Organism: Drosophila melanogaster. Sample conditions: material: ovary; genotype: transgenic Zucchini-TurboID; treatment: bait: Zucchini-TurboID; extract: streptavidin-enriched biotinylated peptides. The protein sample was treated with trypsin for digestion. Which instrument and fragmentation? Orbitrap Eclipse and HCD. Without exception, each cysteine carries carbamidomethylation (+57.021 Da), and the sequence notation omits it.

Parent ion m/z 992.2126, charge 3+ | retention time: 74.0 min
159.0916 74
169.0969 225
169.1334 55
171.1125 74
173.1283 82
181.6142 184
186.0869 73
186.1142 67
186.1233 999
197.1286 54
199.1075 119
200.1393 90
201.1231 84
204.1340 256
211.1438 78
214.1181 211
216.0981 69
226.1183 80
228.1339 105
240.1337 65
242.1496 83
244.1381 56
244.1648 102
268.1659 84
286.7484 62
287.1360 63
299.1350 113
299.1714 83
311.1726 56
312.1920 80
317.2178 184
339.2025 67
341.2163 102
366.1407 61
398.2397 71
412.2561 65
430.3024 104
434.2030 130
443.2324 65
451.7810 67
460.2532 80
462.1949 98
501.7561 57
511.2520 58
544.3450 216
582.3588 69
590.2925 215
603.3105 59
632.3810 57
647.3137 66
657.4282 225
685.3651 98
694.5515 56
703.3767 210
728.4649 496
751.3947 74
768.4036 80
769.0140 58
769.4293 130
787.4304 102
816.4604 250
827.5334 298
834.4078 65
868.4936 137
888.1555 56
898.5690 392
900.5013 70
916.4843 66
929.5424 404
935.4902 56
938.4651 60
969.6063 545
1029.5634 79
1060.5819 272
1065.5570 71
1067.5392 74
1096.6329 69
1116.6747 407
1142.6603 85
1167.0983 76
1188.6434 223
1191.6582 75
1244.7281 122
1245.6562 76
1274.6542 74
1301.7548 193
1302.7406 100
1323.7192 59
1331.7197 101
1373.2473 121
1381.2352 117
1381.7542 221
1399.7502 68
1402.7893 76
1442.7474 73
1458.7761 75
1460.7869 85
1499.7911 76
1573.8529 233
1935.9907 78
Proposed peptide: NVPSNYKILLMQGGGTGQFAAVALNLIGK (0.99)
Modifications: none
Formula: C134H220N36O38S
Calculated mass: 2973.6110 Da
Error: +1.7 ppm
Backbone bonds with an ion: 20 of 28
Protein match: Phosphoserine aminotransferase (Psat, Q9VAN0)
Residues: 60-88
Ion assignments: {"169.1334": "internal VP-CO", "171.1125": "internal AV", "186.0869": "internal QG", "186.1233": "a2", "197.1286": "internal VP", "200.1393": "internal LN-CO", "204.1340": "y2", "214.1181": "b2", "216.0981": "internal GGT", "228.1339": "internal LN", "242.1496": "internal AAV", "287.1360": "internal TGQ", "299.1350": "internal PSN", "299.1714": "internal ALN", "311.1726": "b3", "317.2178": "y3", "341.2163": "internal LNL", "398.2397": "internal VALN", "412.2561": "internal ALNL", "430.3024": "y4", "434.2030": "internal TGQF", "462.1949": "internal PSNY", "544.3450": "y5", "590.2925": "internal PSNYK", "657.4282": "y6", "703.3767": "internal PSNYKI", "728.4649": "y7", "787.4304": "y17++", "827.5334": "y8", "898.5690": "y9", "916.4843": "b8", "969.6063": "y10", "1029.5634": "b9", "1116.6747": "y11", "1142.6603": "b10", "1244.7281": "y12", "1301.7548": "y13", "1323.7192": "y26-H2O++", "1402.7893": "y14", "1458.7761": "b13", "1573.8529": "y17"}